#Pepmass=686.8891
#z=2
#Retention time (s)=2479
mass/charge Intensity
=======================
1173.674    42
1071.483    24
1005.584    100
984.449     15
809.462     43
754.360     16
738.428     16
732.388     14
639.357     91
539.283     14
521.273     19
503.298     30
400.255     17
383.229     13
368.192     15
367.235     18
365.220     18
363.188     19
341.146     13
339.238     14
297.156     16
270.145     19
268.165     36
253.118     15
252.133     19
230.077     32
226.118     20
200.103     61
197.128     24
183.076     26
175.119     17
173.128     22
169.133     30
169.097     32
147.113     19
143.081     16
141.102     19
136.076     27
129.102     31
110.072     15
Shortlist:
#1 AQPAPVAVPQAAPR, 0.99
Modifications: none
Formula: C61H101N19O17
Calculated mass: 1371.7623 Da
Precursor error: +1.0 ppm
Intensity explained: 64%
Bond coverage: 7 of 13
Protein: Survival of motor neuron-related-splicing factor 30 (Tdrd3, Q9VUH8)
Protein's organism: Drosophila melanogaster
Neutral mass: 1371.764 Da
Peak identities: 141.102: int. PA-CO, 143.081: int. AA, 169.097: int. PA, 169.133: int. PV-CO, 175.119: y1, 183.076: b2-NH3, 197.128: int. PV, 200.103: b2, 226.118: int. QP, 268.165: int. APV, 297.156: b3, 365.220: int. PAPV, 367.235: int. PVAV, 368.192: b4, 503.298: y10(2+), 639.357: y6, 738.428: y7, 809.462: y8, 1005.584: y10, 1173.674: y12

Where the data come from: The sample was prepared from Drosophila melanogaster. Proteins were proteolysed with trypsin. The instrument in this experiment was Q Exactive; ions were fragmented by HCD.